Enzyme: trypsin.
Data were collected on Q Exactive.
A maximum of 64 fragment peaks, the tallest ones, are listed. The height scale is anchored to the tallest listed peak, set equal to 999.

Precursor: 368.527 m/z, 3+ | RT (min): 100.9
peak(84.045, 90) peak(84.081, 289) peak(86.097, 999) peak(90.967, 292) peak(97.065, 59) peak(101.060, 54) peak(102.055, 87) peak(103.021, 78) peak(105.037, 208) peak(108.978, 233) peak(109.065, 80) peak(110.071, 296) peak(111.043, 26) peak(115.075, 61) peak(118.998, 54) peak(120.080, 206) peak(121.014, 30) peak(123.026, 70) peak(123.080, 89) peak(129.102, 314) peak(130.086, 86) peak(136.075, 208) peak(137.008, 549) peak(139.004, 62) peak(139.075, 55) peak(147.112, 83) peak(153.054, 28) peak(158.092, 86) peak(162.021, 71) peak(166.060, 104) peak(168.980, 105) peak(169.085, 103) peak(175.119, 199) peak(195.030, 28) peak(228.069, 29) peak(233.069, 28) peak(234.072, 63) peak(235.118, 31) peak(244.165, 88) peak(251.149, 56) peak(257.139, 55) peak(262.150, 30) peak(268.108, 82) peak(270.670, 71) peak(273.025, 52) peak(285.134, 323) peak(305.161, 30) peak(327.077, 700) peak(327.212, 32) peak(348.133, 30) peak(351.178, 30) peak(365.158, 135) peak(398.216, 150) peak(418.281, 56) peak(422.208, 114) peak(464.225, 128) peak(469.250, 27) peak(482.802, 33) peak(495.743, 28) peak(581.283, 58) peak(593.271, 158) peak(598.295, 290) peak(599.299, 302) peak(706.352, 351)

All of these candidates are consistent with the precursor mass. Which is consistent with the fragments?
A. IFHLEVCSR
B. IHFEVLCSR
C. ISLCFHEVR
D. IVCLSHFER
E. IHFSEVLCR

Candidate A: IFHLEVCSR. Matched b and y fragment ions: 9 for A, 7 for B, 3 for C, 2 for D and 5 for E.

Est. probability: 99%
Annotated peaks: 175.119 = y1, 262.150 = y2, 365.158 = y3, 464.225 = y4, 593.271 = y5, 706.352 = y6, 422.208 = y7++, 495.743 = y8++, 398.216 = b3, 158.092 = y1-NH3, 348.133 = y3-NH3, 84.045 = immonium E-H2O, 86.097 = immonium L/I, 102.055 = immonium E, 110.071 = immonium H, 120.080 = immonium F